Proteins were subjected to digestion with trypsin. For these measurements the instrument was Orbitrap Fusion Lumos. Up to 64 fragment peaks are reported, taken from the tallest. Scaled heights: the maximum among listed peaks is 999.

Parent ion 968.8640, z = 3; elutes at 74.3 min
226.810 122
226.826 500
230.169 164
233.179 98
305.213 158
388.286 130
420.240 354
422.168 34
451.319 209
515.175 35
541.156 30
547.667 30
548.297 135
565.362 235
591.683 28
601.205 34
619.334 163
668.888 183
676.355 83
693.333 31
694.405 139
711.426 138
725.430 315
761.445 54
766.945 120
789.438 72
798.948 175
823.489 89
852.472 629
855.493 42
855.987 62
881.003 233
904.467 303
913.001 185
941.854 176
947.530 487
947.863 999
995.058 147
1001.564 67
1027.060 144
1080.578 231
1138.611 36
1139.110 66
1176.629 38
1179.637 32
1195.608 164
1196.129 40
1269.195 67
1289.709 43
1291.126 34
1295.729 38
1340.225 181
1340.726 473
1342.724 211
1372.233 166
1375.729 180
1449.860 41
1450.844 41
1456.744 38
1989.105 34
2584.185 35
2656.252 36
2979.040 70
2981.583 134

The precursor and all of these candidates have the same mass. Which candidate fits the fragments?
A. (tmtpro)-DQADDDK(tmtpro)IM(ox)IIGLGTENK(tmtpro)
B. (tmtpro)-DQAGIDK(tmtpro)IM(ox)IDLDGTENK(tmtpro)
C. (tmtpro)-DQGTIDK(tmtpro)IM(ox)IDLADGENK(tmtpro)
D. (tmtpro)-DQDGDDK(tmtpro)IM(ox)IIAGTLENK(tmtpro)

B - (tmtpro)-DQAGIDK(tmtpro)IM(ox)IDLDGTENK(tmtpro).

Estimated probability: 0.99
Peaks accounted for: 947.863 (parent-CH4SO+++ 13C) | 852.472 (y5) | 947.530 (parent-CH4SO+++) | 420.240 (b1) | 725.430 (b8++) | 904.467 (b6) | 565.362 (y2) | 1080.578 (y7) | 451.319 (y1) | 913.001 (b11++) | 668.888 (b7++) | 798.948 (b9++) | 1195.608 (y8) | 619.334 (b3) | 305.213 (intact tag) | 1027.060 (b13++) | 694.405 (y3) | 548.297 (b2) | 676.355 (b4) | 789.438 (b5) | 855.987 (b10++ 13C) | 761.445 (a5) | 855.493 (b10++) | 1449.860 (b8) | 1989.105 (b13-CH4SO)